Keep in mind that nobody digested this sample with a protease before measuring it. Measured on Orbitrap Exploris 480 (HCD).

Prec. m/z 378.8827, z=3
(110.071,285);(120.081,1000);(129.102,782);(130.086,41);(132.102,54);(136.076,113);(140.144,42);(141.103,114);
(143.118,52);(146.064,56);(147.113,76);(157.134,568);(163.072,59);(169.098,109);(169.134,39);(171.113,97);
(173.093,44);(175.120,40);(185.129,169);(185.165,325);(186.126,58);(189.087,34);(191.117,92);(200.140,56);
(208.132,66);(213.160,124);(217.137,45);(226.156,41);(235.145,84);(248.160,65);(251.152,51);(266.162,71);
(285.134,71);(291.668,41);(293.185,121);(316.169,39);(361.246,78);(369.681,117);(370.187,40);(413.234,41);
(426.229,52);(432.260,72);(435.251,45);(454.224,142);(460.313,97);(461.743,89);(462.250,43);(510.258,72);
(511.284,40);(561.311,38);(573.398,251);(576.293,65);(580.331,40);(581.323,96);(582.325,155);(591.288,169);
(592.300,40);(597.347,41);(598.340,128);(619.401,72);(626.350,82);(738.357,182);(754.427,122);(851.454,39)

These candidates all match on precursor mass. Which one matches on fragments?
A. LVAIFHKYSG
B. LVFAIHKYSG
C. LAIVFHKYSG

A = LVAIFHKYSG.

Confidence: 0.99
Peak annotations: imm. H 110.07, imm. F 120.08, imm. Y 136.08, y2 163.07, a2 185.17, b2 213.16, y6^2+ 369.68, y7^2+ 426.23, y4 454.22, y8^2+ 461.74, y9^2+ 511.28, int(FHKY) 576.29, y5 591.29, y6 738.36, y7 851.45